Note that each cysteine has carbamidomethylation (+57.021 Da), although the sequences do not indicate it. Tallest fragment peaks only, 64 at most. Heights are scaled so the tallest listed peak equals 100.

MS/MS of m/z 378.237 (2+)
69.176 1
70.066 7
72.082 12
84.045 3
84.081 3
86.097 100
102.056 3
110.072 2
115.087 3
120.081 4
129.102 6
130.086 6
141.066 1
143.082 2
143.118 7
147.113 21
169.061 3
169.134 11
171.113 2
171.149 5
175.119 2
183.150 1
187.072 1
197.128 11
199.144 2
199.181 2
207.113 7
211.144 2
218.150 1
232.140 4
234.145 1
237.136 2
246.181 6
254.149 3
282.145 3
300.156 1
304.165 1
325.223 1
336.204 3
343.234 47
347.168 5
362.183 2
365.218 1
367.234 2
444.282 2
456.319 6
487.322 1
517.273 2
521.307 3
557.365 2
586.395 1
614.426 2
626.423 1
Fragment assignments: 70.07 [P immonium]; 72.08 [V immonium]; 84.05 [E-H2O immonium]; 84.08 [K-NH3 immonium]; 86.10 [L/I immonium]; 102.06 [a1]; 129.10 [y1-H2O]; 130.09 [y1-NH3]; 143.12 [internal-GL-CO]; 147.11 [y1]; 169.06 [b2-H2O]; 169.13 [internal-PV-CO]; 171.11 [internal-GL]; 183.15 [internal-LP-CO]; 187.07 [b2]; 197.13 [internal-PV]; 211.14 [internal-LP]; 246.18 [y2]; 282.15 [b3-H2O]; 300.16 [b3]; 325.22 [y3-H2O]; 343.23 [y3]; 456.32 [y4]; 626.42 [y6]
Possible sequences:
#1 EGLLPVK (prob. 0.99)
Formula: C35H62N8O10
Monoisotopic mass: 754.4589 Da
Source protein: Small ribosomal subunit protein bS21 (rpsU, A0A3G8M2R3)

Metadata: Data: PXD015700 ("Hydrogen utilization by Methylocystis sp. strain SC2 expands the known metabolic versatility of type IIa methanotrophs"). Source organism: Methylocystis hydrogenophila. Enzyme: trypsin. Source instrument: Q Exactive.